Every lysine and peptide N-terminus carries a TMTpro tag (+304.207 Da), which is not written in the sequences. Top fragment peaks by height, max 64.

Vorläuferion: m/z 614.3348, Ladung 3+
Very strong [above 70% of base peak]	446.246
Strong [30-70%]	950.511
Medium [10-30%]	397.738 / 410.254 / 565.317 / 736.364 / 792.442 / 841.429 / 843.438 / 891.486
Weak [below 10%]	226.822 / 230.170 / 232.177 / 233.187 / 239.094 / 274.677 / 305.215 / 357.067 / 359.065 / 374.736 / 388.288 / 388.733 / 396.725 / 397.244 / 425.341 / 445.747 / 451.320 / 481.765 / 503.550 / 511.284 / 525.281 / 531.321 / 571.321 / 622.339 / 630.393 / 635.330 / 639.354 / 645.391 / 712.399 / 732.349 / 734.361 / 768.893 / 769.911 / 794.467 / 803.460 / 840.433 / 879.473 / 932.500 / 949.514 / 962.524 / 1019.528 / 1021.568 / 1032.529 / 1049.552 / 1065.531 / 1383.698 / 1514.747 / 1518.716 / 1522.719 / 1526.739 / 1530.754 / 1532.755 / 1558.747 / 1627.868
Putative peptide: SRVEN[Deamidated]ASPKDE
Match confidence: 0.99
Could also be: none in contention
Elemental formula: C65[13C]14H131N17[15N]4O28; Calculated monoisotopic mass: 1839.9824 Da; Precursor error: +0.1 ppm; Share of listed intensity explained: 47%; Backbone bonds with an ion: 5 of 10; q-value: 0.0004
Peak assignments: 274.677 [b2++], 305.215 [tag ion], 388.733 [b4++], 396.725 [y4++], 446.246 [b5++], 481.765 [b6++], 525.281 [b7++], 531.321 [b2-NH3+], 630.393 [b3-NH3+], 645.391 [internal-PKD], 792.442 [y4+], 879.473 [y5+], 891.486 [b5+], 932.500 [y6-H2O+], 950.511 [y6+], 962.524 [b6+], 1032.529 [b7-NH3+], 1049.552 [b7+], 1065.531 [y7+]

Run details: Proteolysis was carried out with trypsin. MS/MS acquired on Orbitrap Fusion Lumos.